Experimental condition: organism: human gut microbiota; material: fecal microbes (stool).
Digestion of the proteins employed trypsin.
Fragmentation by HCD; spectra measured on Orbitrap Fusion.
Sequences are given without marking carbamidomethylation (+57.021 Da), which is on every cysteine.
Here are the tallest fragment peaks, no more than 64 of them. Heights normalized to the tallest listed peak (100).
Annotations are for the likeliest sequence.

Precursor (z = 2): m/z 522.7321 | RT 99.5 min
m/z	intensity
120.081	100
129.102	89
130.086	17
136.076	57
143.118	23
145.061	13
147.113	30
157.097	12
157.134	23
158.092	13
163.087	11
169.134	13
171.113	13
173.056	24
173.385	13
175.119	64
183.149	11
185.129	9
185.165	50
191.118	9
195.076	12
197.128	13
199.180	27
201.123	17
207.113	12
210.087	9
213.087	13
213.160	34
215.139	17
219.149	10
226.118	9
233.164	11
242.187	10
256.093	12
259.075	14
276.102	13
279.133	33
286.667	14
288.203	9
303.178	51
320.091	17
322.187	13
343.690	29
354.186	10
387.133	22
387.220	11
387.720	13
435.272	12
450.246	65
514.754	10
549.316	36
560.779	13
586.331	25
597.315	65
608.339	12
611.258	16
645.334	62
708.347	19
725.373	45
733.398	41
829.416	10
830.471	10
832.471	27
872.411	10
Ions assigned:
| m/z | ion |
|---|---|
| 120.081 | imm F |
| 145.061 | a(1) |
| 158.092 | y(1)-NH3 |
| 173.056 | b(1) |
| 175.119 | y(1) |
| 256.093 | b(2)-CH4SO |
| 303.178 | y(3) |
| 320.091 | b(2) |
| 450.246 | y(4) |
| 597.315 | y(5) |
| 708.347 | y(6)-NH3 |
| 725.373 | y(6) |
| 872.411 | y(7) |
Sequence: (carb)-EM(ox)QFFGAR, 90%
Modifications: carbamylation on the N-terminus and oxidation on M2 | Molecular formula: C45H65N13O14S | Calculated monoisotopic mass: 1043.4495 Da | Error: +0.2 ppm | Explained intensity: 33% | Cleavages seen: 6 of 7 | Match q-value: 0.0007 | Measured neutral mass: 1043.450 Da